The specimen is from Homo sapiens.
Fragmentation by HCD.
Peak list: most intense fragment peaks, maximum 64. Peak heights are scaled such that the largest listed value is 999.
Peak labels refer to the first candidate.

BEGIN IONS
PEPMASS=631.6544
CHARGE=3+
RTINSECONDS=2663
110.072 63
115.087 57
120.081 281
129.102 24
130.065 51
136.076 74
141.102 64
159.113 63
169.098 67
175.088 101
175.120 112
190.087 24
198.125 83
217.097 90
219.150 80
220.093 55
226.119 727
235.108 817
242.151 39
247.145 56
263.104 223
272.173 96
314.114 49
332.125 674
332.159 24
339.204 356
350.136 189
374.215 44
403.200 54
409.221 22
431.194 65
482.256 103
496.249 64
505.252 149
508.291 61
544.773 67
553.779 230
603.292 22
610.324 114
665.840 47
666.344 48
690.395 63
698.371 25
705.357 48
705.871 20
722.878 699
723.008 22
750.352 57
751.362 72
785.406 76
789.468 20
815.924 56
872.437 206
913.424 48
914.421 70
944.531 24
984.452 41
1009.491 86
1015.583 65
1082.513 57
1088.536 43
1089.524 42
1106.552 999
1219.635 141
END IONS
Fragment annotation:
- y1 +R, 175.120
- y5, 698.371
- y6 +S, 785.406
- y7 +S, 872.437
- y8 +H, 1009.491
- y8²⁺, 505.252
- y9 +P, 1106.552
- y9²⁺, 553.779
- y10 +L, 1219.635
- y10²⁺, 610.324
- y12²⁺ +PQ, 722.878
- y14²⁺ +SV, 815.924
- b2 +DF, 263.104
- b3 +S, 350.136
- y8-H2O²⁺, 496.249
- y9-H2O, 1088.536
- y9-NH3, 1089.524
- y9-H2O²⁺, 544.773
- y11-NH3²⁺, 665.840
- b3-H2O, 332.125
- b4-H2O, 431.194
- a2, 235.108
- internal-PQ-CO, 198.125
- internal-PQ, 226.119
- internal-QL, 242.151
- internal-PQL, 339.204
- imm(H), 110.072
- imm(F), 120.081
- y11-NH3²⁺ isotope, 666.344
Match: DFSVPQLPHSSSHWLR [confident, 99%]
Chemical formula: C86H125N25O24; Calculated monoisotopic mass: 1891.9329 Da; Mass error: +4.5 ppm; Matched intensity: 78%; From protein: Melanocyte protein PMEL (PMEL, P40967); Position in protein: 624-639; Taxon: Homo sapiens; Observed mass: 1891.941 Da